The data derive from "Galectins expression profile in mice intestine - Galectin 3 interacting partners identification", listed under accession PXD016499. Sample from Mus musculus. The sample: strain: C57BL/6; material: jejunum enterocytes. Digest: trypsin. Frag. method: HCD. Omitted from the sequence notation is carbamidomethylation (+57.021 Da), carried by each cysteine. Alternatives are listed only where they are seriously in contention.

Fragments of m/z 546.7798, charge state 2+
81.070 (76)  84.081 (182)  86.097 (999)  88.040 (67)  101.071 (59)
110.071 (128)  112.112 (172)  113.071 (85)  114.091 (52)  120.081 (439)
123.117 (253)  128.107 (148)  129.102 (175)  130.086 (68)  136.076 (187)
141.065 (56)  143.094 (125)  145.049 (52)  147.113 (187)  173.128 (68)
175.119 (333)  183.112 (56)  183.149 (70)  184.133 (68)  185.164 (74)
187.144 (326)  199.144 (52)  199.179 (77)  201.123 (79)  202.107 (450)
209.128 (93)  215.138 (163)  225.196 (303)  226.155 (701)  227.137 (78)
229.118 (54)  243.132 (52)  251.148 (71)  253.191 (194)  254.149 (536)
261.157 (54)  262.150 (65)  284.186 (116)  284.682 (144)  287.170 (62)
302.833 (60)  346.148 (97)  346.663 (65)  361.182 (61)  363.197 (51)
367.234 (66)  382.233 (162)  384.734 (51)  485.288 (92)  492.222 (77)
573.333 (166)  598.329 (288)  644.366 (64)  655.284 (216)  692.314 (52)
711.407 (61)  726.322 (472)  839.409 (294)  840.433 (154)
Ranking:
* [+26.0157]-NLLAYMGER (high, 85%)
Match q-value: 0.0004 | Species: Mus musculus | Order not shown by the fragments: G7-E8
Assigned peaks: {"175.119": "y1", "361.182": "y3", "492.222": "y4", "655.284": "y5", "726.322": "y6", "839.409": "y7", "141.065": "b1", "254.149": "b2", "367.234": "b3", "113.071": "a1", "226.155": "a2", "86.097": "imm. L/I", "136.076": "imm. Y"}